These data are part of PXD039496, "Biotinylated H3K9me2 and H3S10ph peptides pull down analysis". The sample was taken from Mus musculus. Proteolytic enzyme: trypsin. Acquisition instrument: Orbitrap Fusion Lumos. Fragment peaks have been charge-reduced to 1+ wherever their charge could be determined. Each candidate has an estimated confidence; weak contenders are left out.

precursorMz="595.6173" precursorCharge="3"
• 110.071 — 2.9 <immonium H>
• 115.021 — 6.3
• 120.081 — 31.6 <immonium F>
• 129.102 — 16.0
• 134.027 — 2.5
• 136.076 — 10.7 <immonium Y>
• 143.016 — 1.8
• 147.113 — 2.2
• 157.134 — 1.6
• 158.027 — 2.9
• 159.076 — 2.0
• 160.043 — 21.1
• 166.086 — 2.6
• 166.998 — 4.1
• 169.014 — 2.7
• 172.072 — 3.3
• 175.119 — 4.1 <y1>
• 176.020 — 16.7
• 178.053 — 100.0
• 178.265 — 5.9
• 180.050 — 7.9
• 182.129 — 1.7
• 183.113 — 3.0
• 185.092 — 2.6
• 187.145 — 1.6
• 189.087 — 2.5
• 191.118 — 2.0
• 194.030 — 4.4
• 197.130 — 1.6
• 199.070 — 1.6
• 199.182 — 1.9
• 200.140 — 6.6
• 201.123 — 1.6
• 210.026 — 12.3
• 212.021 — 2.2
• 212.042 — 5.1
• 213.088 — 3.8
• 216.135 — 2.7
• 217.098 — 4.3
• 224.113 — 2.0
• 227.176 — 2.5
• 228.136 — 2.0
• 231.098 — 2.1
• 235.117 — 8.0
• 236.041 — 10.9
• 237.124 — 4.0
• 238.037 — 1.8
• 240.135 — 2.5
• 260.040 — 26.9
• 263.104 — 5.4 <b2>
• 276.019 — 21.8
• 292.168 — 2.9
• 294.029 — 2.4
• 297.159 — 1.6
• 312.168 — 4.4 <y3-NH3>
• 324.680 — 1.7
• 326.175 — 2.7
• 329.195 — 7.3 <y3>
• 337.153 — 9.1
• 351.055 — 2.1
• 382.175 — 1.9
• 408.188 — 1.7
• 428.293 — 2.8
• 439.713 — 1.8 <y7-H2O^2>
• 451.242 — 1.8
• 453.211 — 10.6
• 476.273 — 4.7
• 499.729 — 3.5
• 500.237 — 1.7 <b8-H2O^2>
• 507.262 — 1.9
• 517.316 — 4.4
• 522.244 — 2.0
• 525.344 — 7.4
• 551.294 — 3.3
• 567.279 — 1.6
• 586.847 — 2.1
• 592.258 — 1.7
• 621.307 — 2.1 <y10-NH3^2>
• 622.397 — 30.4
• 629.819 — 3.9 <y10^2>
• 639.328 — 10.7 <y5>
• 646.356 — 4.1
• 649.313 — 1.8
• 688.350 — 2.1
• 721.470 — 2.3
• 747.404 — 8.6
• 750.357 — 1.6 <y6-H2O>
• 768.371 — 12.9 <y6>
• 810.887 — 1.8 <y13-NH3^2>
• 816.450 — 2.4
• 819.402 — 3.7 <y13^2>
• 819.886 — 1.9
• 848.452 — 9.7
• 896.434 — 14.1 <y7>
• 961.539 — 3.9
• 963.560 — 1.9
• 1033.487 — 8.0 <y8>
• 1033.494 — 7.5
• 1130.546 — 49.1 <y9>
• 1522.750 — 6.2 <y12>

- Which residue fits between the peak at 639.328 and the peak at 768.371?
  The gap equals 129.043 and corresponds to glutamate (E), which has a residue mass of 129.043.

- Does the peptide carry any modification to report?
  No modification to report.

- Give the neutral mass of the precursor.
  1783.830 Da [(m/z − 1.00728) × 3].

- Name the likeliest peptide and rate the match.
  FDTYKPHQEYFPGR [0.99]

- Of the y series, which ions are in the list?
  y1, y3, y5, y6, y7, y8, y9, y10, y12 and y13.

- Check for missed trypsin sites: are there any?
  Zero.